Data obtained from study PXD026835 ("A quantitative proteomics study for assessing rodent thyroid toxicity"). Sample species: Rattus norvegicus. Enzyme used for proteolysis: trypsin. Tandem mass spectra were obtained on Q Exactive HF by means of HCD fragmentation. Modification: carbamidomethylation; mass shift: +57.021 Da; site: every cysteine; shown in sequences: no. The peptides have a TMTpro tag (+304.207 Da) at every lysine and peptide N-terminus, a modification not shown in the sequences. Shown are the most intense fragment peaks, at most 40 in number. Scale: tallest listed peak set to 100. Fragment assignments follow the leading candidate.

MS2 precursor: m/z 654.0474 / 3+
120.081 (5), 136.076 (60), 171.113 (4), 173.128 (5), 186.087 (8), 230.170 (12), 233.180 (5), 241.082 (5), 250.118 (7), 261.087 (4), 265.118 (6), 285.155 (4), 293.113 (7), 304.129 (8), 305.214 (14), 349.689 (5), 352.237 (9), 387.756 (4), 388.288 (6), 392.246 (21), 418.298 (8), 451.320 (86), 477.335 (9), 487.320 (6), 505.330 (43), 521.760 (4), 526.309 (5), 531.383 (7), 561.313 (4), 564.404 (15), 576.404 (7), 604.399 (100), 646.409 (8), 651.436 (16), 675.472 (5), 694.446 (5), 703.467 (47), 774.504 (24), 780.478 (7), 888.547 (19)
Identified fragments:
451.320	y1 +K
564.404	y2 +I
651.436	y3 +S
780.478	y4 +E
392.246	b1 +S
505.330	b2 +I
604.399	b3 +V
703.467	b4 +V
774.504	b5 +A
888.547	b6 +N
487.320	b2-18
477.335	a2
576.404	a3
675.472	a4
171.113	int VA
186.087	int AN
265.118	int YE-28
285.155	int VAN
293.113	int YE
136.076	immonium Y
305.214	intact tag
Best match: SIVVANYEESIK
Probability: 0.99
Explained intensity: 81% | Cleavages seen: 10 of 11 | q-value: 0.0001 | Protein: 4-hydroxyphenylpyruvate dioxygenase (Hpd, P32755) | Location: 226-237